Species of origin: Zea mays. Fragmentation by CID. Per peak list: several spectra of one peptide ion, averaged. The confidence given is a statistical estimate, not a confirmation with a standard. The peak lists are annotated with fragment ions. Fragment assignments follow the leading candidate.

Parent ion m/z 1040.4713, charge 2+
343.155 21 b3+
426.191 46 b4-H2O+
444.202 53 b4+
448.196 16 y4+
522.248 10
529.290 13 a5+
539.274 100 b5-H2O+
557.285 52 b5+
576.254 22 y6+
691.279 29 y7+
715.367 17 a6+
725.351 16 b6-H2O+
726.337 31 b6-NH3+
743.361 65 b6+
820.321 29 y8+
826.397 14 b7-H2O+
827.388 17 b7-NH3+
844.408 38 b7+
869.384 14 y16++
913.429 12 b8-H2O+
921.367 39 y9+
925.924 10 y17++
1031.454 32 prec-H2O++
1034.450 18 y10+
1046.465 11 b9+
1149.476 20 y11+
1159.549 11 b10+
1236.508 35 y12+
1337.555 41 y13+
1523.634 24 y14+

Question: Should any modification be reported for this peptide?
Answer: No, nothing to report.

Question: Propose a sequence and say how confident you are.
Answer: DNLTLWTSDLTEDGADEGK
P(correct): 0.99